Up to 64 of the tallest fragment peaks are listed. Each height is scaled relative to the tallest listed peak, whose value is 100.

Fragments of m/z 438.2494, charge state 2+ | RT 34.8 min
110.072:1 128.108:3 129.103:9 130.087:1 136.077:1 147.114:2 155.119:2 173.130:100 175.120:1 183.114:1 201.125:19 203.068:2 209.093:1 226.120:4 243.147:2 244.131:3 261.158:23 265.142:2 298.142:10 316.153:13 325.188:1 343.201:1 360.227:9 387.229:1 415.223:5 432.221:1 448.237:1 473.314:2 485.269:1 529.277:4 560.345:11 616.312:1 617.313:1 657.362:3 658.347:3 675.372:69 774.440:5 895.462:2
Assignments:
y1-H2O: 129.103
y1-NH3: 130.087
y1: 147.114
a2: 173.130
b2-H2O: 183.114
b2: 201.125
int. DS: 203.068
y2-H2O: 243.147
y2-NH3: 244.131
y2: 261.158
b3-H2O: 298.142
b3: 316.153
y3-NH3: 343.201
y3: 360.227
int. VDSL: 415.223
y4: 473.314
y5: 560.345
y6-H2O: 657.362
y6-NH3: 658.347
y6: 675.372
y7: 774.440
Best hit: TVDSLVNK (prob. 0.99)
PTMs: none
Observed mass: 874.484 Da
Order not fixed by the main ion series: none

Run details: The sample comes from Homo sapiens. Tandem mass spectra were obtained by HCD.